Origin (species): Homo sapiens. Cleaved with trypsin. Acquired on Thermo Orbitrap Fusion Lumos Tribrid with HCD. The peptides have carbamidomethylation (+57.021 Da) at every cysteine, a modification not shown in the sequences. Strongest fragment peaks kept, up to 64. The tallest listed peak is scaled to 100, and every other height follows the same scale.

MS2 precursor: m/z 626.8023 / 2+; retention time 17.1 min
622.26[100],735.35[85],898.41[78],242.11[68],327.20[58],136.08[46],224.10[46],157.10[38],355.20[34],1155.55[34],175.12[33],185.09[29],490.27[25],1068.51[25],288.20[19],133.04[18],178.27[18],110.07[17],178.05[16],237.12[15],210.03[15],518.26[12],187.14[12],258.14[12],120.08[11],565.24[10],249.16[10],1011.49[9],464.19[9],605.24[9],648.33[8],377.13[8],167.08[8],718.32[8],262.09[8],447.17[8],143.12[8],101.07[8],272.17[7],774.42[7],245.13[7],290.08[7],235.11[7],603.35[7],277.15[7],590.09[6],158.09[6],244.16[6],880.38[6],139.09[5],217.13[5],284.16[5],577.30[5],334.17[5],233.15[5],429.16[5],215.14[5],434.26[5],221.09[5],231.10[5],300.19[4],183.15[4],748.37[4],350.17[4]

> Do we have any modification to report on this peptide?
Negative.

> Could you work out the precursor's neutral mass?
1251.590 Da = 2 × (m/z − 1.00728).

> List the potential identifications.
PSGLYLGTCER (99%)

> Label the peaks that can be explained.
{"175.12": "y1", "464.19": "y3", "565.24": "y4", "622.26": "y5", "735.35": "y6", "898.41": "y7", "1011.49": "y8", "1068.51": "y9", "1155.55": "y10", "185.09": "b2", "242.11": "b3", "355.20": "b4", "518.26": "b5", "158.09": "y1-NH3", "447.17": "y3-NH3", "605.24": "y5-NH3", "718.32": "y6-NH3", "167.08": "b2-H2O", "224.10": "b3-H2O", "157.10": "a2", "327.20": "a4", "490.27": "a5", "249.16": "int. LY-CO", "258.14": "int. SGL", "262.09": "int. TC", "277.15": "int. LY", "290.08": "int. CE", "334.17": "int. GLY", "133.04": "C(cam) immonium", "136.08": "Y immonium"}

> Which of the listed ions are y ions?
y1, y3, y4, y5, y6, y7, y8, y9 and y10.

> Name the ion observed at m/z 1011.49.
The signal at m/z 1011.49 is annotated y8: the last 8 residues (LYLGTCER), charge 1+.

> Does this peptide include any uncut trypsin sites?
Missed sites: 0.